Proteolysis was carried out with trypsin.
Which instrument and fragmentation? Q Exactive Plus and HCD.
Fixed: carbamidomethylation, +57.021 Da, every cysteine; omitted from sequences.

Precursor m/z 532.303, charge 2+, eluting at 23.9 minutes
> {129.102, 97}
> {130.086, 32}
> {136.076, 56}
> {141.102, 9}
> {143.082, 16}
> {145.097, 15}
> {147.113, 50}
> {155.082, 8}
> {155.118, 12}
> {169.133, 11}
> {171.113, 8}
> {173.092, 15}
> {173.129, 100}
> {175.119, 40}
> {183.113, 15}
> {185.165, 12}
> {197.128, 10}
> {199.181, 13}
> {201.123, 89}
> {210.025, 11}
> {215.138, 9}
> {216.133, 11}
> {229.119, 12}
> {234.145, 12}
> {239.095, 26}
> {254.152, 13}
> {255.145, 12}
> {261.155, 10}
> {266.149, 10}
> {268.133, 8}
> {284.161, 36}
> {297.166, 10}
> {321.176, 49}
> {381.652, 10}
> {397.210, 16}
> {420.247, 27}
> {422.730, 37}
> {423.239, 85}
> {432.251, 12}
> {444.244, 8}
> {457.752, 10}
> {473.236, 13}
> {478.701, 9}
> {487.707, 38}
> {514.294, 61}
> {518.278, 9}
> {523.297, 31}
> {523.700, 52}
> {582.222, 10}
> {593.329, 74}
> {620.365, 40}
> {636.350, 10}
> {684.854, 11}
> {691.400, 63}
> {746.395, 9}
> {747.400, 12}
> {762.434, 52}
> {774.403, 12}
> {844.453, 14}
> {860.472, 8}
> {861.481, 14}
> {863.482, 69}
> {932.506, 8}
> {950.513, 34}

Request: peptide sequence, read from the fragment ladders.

The precursor ion (m/z 532.303, charge 2+) has a neutral mass of 1062.591 Da.

With water plus a proton (19.018) as the starting point, the y ladder from the C-terminus reads:
y1 147.113: +128.095 = K
y2 234.145: +87.032 = S
y3 321.176: +87.031 = S
y4 420.247: +99.071 = V
y6 620.365: +200.118 = maybe L/I + S, or T + V; order not shown
y7 691.400: +71.035 = A
y8 762.434: +71.034 = A
y9 863.482: +101.048 = T
y10 950.513: +87.031 = S
Last y ion to MH+: 113.09 = L/I

Here is the b series, read from the N-terminus and starting from a proton (1.007):
b2 201.123: +200.116 = maybe L/I + S, or T + V; order not shown
b 444.244: +243.121 = maybe D + K, or R + S; order not shown

These singly charged ions give only part of the sequence: LSTAA[200.118 Da]VSSK. Read L as L or I.

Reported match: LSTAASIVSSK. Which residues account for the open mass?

SI weighs 200.116, for the gap of 200.118.
Calculated mass 1062.592 Da; observed 1062.591 Da.

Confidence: 99%
Marked peaks:
  129.10 y1-H2O
  130.09 y1-NH3
  143.08 internal-AA
  145.10 internal-TA-CO
  147.11 y1
  155.08 internal-TA-H2O
  173.09 internal-TA
  173.13 a2
  183.11 b2-H2O
  201.12 b2
  216.13 y2-H2O
  234.15 y2
  284.16 b3-H2O
  321.18 y3
  420.25 y4
  423.24 y9-H2O 2+
  432.25 y9 2+
  444.24 b5
  523.30 precursor-H2O 2+
  620.37 y6
  691.40 y7
  762.43 y8
  863.48 y9
  932.51 y10-H2O
  950.51 y10